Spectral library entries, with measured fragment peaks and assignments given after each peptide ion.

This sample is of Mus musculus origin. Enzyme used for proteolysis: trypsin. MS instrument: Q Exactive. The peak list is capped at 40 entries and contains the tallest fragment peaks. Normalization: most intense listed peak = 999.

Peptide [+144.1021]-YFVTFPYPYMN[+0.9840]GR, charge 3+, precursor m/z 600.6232
110.071 250
120.081 999 Imm-F
136.076 302 Imm-Y
145.108 577 whole tag
145.113 213
158.092 111 y1-NH3
159.092 135
175.119 315 y1
230.197 210
232.140 383 y2
233.128 697
245.128 140
258.193 490
259.152 162
261.123 451
273.123 163
291.215 705
308.172 118 b1
319.685 165
331.209 123
362.252 160
372.236 244
378.246 471
404.300 108
455.240 176 b2
485.321 196
487.306 293
541.309 305
542.343 632
554.309 145 b3
613.415 134
637.347 645 b4-H2O
638.363 886
641.275 150 y5
641.411 731
655.356 143 b4
738.324 623 y6
754.496 315
784.417 125 b5-H2O
785.430 150
Probability: 98%

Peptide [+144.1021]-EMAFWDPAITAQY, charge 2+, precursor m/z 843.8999
101.071 94 Imm-Q
110.071 70
120.081 164 Imm-F
136.076 250 Imm-Y
141.102 71 internal-PA-CO
145.097 144 internal-TA-CO
145.108 98 whole tag
159.092 104 Imm-W
169.097 202 internal-PA
173.092 123 internal-TA
182.081 119 y1
183.076 72
200.103 136 internal-AQ
213.087 63 internal-DP
215.139 67 internal-IT
246.157 71 a1
247.108 162
274.152 191 b1
282.181 64 internal-PAI
284.123 68 internal-DPA
291.215 174
292.129 442 y2-H2O
293.113 297 y2-NH3
310.139 69 y2
365.218 109
405.192 255 b2
448.235 104 a3
459.268 53
476.230 764 b3
595.304 273 y5
623.298 647 b4
765.389 84
781.383 85 a5
795.344 64
809.379 122 b5
871.429 79
906.388 56 b6-H2O
924.405 999 b6
1021.455 66 b7
1092.495 135 b8
Probability: 99%